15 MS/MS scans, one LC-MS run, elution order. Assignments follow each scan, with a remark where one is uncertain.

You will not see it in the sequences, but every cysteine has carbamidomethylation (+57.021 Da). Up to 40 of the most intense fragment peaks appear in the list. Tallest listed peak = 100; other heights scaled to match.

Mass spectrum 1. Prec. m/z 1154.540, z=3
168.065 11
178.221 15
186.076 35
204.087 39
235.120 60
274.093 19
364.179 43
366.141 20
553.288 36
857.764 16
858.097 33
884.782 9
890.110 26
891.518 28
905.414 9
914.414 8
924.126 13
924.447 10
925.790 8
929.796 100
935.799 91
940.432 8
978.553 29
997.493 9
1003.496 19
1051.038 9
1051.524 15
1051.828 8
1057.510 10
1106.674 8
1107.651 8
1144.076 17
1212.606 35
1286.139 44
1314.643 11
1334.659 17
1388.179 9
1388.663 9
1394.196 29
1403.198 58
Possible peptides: unknown
Neutral mass: 3460.598 Da

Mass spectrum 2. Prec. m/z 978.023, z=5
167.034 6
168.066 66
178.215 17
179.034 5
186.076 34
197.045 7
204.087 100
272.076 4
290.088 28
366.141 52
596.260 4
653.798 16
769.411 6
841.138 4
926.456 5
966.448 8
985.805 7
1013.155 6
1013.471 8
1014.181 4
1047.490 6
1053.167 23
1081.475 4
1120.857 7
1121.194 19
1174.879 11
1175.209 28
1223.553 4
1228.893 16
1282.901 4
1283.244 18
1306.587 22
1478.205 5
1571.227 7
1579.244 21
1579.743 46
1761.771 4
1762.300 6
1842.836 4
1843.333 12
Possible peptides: unknown
Neutral mass: 4885.079 Da

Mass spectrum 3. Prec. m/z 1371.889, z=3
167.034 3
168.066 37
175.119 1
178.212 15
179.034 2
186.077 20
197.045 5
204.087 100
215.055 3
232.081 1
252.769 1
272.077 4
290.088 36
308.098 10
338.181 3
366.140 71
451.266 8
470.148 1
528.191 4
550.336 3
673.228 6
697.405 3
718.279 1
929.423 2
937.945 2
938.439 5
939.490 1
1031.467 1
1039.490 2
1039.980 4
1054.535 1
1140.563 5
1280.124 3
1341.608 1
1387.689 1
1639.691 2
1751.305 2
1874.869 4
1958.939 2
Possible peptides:
1. YNSQN(+2236.76)QSNNQFVLYR at M+2 (90%)
Matched intensity: 83% | Backbone bonds with an ion: 7 of 14 | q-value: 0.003 | From protein: Cystatin kininogen-type domain-containing protein (KNG1, G7MK69) | Neutral mass: 4112.645 Da (M+2 peak)
What each peak is:
- 175.119: y1
- 338.181: y2
- 451.266: y3
- 550.336: y4
- 697.405: y5
- 939.490: y7
- 1140.563: y9
- 718.279: b6-17
- 168.066: HexNAc-2H2O oxonium
- 186.077: HexNAc-H2O oxonium
- 204.087: HexNAc oxonium
- 290.088: NeuGc-H2O oxonium
- 308.098: NeuGc oxonium
- 366.140: HexHexNAc oxonium
- 528.191: Hex2HexNAc oxonium
- 937.945: Y0^2
- 1039.490: Y1^2
- 1874.869: Y0
- 938.439: Y0^2 M+1

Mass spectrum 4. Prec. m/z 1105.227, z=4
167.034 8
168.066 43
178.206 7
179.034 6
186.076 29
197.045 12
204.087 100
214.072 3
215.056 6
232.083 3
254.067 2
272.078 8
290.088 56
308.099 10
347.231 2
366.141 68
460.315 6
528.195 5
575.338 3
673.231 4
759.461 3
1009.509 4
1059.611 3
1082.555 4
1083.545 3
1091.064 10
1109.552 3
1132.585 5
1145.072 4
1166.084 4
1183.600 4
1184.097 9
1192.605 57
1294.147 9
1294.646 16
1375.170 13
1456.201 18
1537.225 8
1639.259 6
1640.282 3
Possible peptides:
1. NAHGEEKEN(+2236.76)LTAQALDLSLK (90%)
Matched intensity: 82% | Backbone bonds with an ion: 5 of 19 | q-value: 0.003 | Neutral mass: 4416.879 Da
What each peak is:
- 347.231: y3
- 460.315: y4
- 575.338: y5
- 759.461: y7
- 1059.611: y10
- 1009.509: b19-17^2
- 168.066: HexNAc-2H2O oxonium
- 186.076: HexNAc-H2O oxonium
- 204.087: HexNAc oxonium
- 290.088: NeuGc-H2O oxonium
- 308.099: NeuGc oxonium
- 366.141: HexHexNAc oxonium
- 528.195: Hex2HexNAc oxonium
- 1091.064: Y0^2
- 1192.605: Y1^2
- 1294.147: Y2^2
- 1375.170: Y3^2
- 1456.201: Y4^2
- 1537.225: Y5^2
- 1294.646: Y2^2 M+1

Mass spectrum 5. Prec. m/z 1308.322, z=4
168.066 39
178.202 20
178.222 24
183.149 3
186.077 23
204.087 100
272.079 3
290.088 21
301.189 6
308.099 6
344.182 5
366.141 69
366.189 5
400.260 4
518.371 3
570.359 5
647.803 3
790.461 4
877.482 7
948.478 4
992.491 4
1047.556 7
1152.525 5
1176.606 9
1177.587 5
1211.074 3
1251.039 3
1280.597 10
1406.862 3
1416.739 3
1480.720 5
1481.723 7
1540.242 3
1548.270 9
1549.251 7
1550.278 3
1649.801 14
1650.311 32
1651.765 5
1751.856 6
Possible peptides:
1. LSVDKNQYVEPEN(+2132.75)VTVQCDSGYGIVGPK at M+2 (90%)
Matched intensity: 79% | Backbone bonds with an ion: 12 of 27 | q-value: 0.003 | Neutral mass: 5229.259 Da (M+2 peak)
What each peak is:
- 301.189: y3
- 400.260: y4
- 570.359: y6
- 790.461: y8
- 877.482: y9
- 992.491: y10
- 1152.525: y11
- 1280.597: y12
- 1480.720: y14
- 948.478: b8
- 1047.556: b9
- 1176.606: b10
- 1211.074: y22-18^2
- 168.066: HexNAc-2H2O oxonium
- 186.077: HexNAc-H2O oxonium
- 204.087: HexNAc oxonium
- 290.088: NeuGc-H2O oxonium
- 308.099: NeuGc oxonium
- 366.141: HexHexNAc oxonium
- 1548.270: Y0^2
- 1649.801: Y1^2
- 1481.723: y14 M+1
- 1650.311: Y1^2 M+1

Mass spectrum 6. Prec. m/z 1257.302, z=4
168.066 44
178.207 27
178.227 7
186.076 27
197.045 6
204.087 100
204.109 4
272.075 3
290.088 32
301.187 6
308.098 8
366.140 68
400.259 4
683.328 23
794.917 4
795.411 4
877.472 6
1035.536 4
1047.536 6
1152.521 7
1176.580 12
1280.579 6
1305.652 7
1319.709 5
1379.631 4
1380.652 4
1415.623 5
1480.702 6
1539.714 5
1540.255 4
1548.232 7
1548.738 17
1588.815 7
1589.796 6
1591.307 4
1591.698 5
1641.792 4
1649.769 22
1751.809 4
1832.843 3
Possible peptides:
1. LSVDKNQYVEPEN(+1929.67)VTVQCDSGYGIVGPK at M+1 (90%)
Matched intensity: 72% | Backbone bonds with an ion: 8 of 27 | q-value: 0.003 | Neutral mass: 5025.179 Da (M+1 peak)
What each peak is:
- 301.187: y3
- 400.259: y4
- 877.472: y9
- 1152.521: y11
- 1280.579: y12
- 1480.702: y14
- 1047.536: b9
- 1176.580: b10
- 168.066: HexNAc-2H2O oxonium
- 186.076: HexNAc-H2O oxonium
- 204.087: HexNAc oxonium
- 290.088: NeuGc-H2O oxonium
- 308.098: NeuGc oxonium
- 366.140: HexHexNAc oxonium
- 1548.232: Y0^2
- 1649.769: Y1^2
- 1548.738: Y0^2 M+1

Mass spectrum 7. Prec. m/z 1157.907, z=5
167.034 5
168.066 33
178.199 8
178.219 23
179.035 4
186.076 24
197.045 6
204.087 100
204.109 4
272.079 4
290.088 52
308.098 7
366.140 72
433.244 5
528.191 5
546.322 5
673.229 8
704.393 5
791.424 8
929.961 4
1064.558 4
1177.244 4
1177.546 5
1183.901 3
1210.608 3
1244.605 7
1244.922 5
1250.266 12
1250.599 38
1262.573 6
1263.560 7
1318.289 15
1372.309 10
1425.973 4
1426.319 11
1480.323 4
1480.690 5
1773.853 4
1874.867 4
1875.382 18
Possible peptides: unassigned
Neutral mass: 5784.499 Da

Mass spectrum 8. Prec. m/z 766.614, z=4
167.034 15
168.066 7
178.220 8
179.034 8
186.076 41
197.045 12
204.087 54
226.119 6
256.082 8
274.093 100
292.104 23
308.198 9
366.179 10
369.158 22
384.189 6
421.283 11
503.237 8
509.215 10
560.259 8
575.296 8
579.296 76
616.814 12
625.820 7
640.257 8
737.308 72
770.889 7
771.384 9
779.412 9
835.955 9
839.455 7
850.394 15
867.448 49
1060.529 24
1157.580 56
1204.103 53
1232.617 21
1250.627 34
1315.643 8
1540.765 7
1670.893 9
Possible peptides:
1. DHLHGPPLPQGTPPLLPMSCSR with O-linked sugar of composition HexNAc1Hex1NeuAc1 (+656.228 Da) (unlocalised) (90%)
Neutral mass: 3062.427 Da
What each peak is:
- 509.215: y4
- 640.257: y5
- 737.308: y6
- 369.158: y6^2
- 850.394: y7
- 1060.529: y9
- 1157.580: y10
- 579.296: y10^2
- 1315.643: y12
- 1540.765: y14
- 770.889: y14^2
- 366.179: b3
- 503.237: b4
- 560.259: b5
- 867.448: b8
- 575.296: b11^2
- 1250.627: b12
- 625.820: b12^2
- 779.412: b15^2
- 1670.893: b16
- 835.955: b16^2
- 1232.617: b12-18
- 616.814: b12-18^2
- 839.455: a8
- 168.066: HexNAc-2H2O oxonium
- 186.076: HexNAc-H2O oxonium
- 204.087: HexNAc oxonium
- 274.093: NeuAc-H2O oxonium
- 292.104: NeuAc oxonium
- 1204.103: Y0^2
- 226.119: internal PQ
- 308.198: internal PPL
- 384.189: internal PQGT
- 421.283: internal PPLL
- 771.384: y14^2 M+1

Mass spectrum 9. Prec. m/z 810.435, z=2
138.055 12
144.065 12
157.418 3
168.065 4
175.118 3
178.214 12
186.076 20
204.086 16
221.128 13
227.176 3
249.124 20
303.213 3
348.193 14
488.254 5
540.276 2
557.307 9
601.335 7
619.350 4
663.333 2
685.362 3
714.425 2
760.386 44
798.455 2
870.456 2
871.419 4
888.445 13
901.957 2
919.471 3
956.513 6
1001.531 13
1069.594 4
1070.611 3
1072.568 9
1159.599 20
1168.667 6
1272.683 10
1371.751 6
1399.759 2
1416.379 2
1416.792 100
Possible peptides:
1. TFVLSALQPSPTR with O-linked sugar of composition HexNAc1 (+203.079 Da); the site is not settled (90%)
Neutral mass: 1618.855 Da
What each peak is:
- 175.118: y1
- 557.307: y5
- 685.362: y6
- 798.455: y7
- 956.513: y9
- 1069.594: y10
- 1168.667: y11
- 249.124: b2
- 348.193: b3
- 619.350: b6
- 540.276: y5-17
- 601.335: b6-18
- 714.425: b7-18
- 221.128: a2
- 138.055: HexNAc fragment oxonium
- 144.065: HexNAc fragment oxonium
- 168.065: HexNAc-2H2O oxonium
- 186.076: HexNAc-H2O oxonium
- 204.086: HexNAc oxonium
- 1416.792: Y0

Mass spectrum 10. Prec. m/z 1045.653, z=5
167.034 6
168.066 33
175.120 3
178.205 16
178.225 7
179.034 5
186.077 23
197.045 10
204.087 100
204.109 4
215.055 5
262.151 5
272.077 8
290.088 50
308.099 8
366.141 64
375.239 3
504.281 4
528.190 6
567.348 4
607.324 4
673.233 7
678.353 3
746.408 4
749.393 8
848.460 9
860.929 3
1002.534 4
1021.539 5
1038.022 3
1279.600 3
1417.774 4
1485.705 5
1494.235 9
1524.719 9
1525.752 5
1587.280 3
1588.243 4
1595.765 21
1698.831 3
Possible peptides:
1. VVHAAEAAVTAFNAQNN(+2236.76)GSNFQLEEISR (90%)
Matched intensity: 76% | Backbone bonds with an ion: 10 of 27 | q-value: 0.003 | Neutral mass: 5223.229 Da
What each peak is:
- 175.120: y1
- 262.151: y2
- 375.239: y3
- 504.281: y4
- 746.408: y6
- 1021.539: y8
- 607.324: b6
- 678.353: b7
- 749.393: b8
- 848.460: b9
- 1002.534: b11-18
- 168.066: HexNAc-2H2O oxonium
- 186.077: HexNAc-H2O oxonium
- 204.087: HexNAc oxonium
- 290.088: NeuGc-H2O oxonium
- 308.099: NeuGc oxonium
- 366.141: HexHexNAc oxonium
- 528.190: Hex2HexNAc oxonium
- 1494.235: Y0^2
- 1595.765: Y1^2

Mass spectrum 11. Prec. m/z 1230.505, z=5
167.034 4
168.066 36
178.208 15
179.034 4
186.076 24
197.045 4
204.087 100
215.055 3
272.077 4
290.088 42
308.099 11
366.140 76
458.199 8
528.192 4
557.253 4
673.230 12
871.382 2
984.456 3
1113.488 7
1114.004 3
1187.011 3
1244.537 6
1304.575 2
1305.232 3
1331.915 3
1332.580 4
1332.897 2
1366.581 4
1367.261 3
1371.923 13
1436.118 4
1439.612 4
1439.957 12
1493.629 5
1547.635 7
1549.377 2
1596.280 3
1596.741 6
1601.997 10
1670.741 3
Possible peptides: no reliable match
Neutral mass: 6147.489 Da

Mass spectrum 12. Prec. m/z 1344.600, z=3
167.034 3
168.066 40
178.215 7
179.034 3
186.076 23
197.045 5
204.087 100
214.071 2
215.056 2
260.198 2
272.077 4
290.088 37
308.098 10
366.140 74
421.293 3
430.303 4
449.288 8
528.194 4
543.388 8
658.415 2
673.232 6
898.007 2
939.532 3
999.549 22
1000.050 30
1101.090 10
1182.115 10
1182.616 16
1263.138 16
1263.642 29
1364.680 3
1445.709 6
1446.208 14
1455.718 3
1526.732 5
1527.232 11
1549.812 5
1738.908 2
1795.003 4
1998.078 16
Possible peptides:
1. VVLHPN(+2236.76)YSQVDIGLIK (90%)
Matched intensity: 82% | Backbone bonds with an ion: 5 of 15 | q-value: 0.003 | Neutral mass: 4030.778 Da
What each peak is:
- 260.198: y2
- 430.303: y4
- 543.388: y5
- 658.415: y6
- 449.288: b4
- 421.293: a4
- 168.066: HexNAc-2H2O oxonium
- 186.076: HexNAc-H2O oxonium
- 204.087: HexNAc oxonium
- 290.088: NeuGc-H2O oxonium
- 308.098: NeuGc oxonium
- 366.140: HexHexNAc oxonium
- 528.194: Hex2HexNAc oxonium
- 898.007: Y0^2
- 999.549: Y1^2
- 1101.090: Y2^2
- 1182.115: Y3^2
- 1263.138: Y4^2
- 1795.003: Y0
- 1000.050: Y1^2 M+1
- 1182.616: Y3^2 M+1
- 1263.642: Y4^2 M+1

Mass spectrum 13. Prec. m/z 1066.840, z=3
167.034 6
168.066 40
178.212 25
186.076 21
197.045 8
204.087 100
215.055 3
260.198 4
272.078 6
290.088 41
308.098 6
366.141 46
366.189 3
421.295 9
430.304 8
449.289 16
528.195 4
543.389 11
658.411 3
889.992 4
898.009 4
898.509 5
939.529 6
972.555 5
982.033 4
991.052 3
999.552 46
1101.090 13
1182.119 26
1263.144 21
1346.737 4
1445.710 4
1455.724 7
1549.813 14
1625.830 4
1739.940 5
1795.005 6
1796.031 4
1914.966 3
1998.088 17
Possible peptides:
1. VVLHPN(+1402.49)YSQVDIGLIK at M+1 (90%)
Matched intensity: 80% | Backbone bonds with an ion: 5 of 15 | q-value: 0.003 | Neutral mass: 3197.498 Da (M+1 peak)
What each peak is:
- 260.198: y2
- 430.304: y4
- 543.389: y5
- 658.411: y6
- 1346.737: y12
- 449.289: b4
- 421.295: a4
- 168.066: HexNAc-2H2O oxonium
- 186.076: HexNAc-H2O oxonium
- 204.087: HexNAc oxonium
- 290.088: NeuGc-H2O oxonium
- 308.098: NeuGc oxonium
- 366.141: HexHexNAc oxonium
- 528.195: Hex2HexNAc oxonium
- 898.009: Y0^2
- 999.552: Y1^2
- 1101.090: Y2^2
- 1182.119: Y3^2
- 1263.144: Y4^2
- 1795.005: Y0
- 1998.088: Y1
- 898.509: Y0^2 M+1

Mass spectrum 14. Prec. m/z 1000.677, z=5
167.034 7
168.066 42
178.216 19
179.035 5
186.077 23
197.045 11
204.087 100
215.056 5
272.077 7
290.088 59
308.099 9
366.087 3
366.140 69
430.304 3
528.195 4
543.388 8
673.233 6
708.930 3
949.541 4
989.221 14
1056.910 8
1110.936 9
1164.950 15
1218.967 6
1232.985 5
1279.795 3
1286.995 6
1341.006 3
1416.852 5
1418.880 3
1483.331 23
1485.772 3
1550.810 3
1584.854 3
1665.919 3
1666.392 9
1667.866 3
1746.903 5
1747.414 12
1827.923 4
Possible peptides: no peptide assigned
Neutral mass: 4998.349 Da

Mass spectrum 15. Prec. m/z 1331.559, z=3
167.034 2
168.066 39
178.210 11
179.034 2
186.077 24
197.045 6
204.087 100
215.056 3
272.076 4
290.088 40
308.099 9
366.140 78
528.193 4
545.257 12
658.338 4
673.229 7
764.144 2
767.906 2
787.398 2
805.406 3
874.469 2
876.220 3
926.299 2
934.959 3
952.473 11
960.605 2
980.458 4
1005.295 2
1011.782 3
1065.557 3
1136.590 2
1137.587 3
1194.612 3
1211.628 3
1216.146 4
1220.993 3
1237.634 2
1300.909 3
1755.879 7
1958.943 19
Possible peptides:
1. YLGN(+2236.76)ATAIFFLPDEGK (90%)
Matched intensity: 84% | Backbone bonds with an ion: 7 of 15 | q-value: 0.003 | Neutral mass: 3991.655 Da
What each peak is:
- 545.257: y5
- 658.338: y6
- 805.406: y7
- 952.473: y8
- 1065.557: y9
- 1136.590: y10
- 1237.634: y11
- 1211.628: b11
- 787.398: b8-17
- 1194.612: b11-17
- 168.066: HexNAc-2H2O oxonium
- 186.077: HexNAc-H2O oxonium
- 204.087: HexNAc oxonium
- 290.088: NeuGc-H2O oxonium
- 308.099: NeuGc oxonium
- 366.140: HexHexNAc oxonium
- 528.193: Hex2HexNAc oxonium
- 1755.879: Y0
- 1958.943: Y1
- 1137.587: y10 M+1

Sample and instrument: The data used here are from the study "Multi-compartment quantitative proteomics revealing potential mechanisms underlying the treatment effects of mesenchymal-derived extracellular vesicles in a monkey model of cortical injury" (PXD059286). Sample: Macaca mulatta. Experimental condition: material: depleted plasma; health: cortical injury of primary motor cortex; time: 14 days after injury (before second infusion). The peptides result from digestion with trypsin. Instrument and fragmentation method: Orbitrap Fusion Lumos, HCD.